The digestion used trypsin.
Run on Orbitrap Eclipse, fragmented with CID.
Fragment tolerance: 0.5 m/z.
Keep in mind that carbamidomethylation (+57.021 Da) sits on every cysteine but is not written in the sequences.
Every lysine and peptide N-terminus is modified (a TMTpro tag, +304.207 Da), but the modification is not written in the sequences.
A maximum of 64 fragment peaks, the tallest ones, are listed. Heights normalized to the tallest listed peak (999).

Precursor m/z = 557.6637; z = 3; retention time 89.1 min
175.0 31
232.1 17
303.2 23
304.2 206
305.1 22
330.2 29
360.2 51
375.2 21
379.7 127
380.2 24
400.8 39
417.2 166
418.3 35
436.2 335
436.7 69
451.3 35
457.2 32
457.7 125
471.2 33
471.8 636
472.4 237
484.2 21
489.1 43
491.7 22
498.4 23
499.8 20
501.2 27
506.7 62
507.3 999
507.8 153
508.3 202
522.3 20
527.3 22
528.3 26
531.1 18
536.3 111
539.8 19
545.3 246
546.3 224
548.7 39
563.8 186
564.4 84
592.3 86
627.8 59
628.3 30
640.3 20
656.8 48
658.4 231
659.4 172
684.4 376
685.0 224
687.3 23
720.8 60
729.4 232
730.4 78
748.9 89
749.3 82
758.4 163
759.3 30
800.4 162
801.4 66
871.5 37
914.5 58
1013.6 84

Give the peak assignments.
{"175.0": "y1", "304.2": "y2", "417.2": "y3", "545.3": "y4", "658.4": "y5", "729.4": "y6", "800.4": "y7", "400.8": "y7++", "457.7": "y8++", "687.3": "b4", "758.4": "b5", "379.7": "b5++", "871.5": "b6", "436.2": "b6++", "471.8": "b7++", "1013.6": "b8", "507.3": "b8++", "563.8": "b9++", "684.4": "b11++", "748.9": "b12++", "527.3": "y4-H2O", "528.3": "y4-NH3", "498.4": "b8-H2O++", "759.3": "b5 13C", "801.4": "y7 13C"}

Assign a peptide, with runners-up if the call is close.
LGPDALAALQLER (confidence 0.99)

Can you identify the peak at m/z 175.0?
The peak at m/z 175.0 is y1: the last residue (R), charge 1+.

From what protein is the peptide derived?
Phenylacetate-coenzyme A ligase (KY5_7674c, A0A291QMB5), residues 14 to 26.

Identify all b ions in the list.
b4, b5, b6, b7, b8, b9, b11 and b12.